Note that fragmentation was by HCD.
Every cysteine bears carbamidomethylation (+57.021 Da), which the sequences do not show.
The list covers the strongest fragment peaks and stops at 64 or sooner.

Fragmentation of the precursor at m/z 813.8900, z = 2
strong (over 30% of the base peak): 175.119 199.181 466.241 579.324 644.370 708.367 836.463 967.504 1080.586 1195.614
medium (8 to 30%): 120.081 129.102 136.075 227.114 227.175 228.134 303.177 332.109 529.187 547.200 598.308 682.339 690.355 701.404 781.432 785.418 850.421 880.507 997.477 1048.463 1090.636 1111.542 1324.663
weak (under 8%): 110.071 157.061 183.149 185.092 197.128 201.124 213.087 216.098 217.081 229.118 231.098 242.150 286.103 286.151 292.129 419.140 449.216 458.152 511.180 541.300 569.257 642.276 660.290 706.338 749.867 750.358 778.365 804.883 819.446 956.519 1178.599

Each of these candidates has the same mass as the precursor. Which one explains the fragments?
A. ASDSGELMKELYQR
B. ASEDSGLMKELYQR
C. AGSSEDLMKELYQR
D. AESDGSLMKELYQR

The answer is C, AGSSEDLMKELYQR. Series b and y, matched ions: 12 for A, 12 for B, 16 for C and 12 for D.

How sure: 0.99
Fragment ions:
136.075 imm. Y
175.119 y1
201.124 internal DL-CO
216.098 b3
217.081 internal SE
229.118 internal DL
286.151 y2-NH3
292.129 internal YQ
303.177 y2
332.109 internal SED
419.140 internal SSED
449.216 y3-NH3
466.241 y3
529.187 b6-H2O
547.200 b6
579.324 y4
598.308 y9²⁺
642.276 b7-H2O
660.290 b7
690.355 y5-H2O
708.367 y5
749.867 y12²⁺
804.883 prec-H2O²⁺
836.463 y6
967.504 y7
1048.463 b10
1080.586 y8
1178.599 y9-NH3
1195.614 y9
1324.663 y10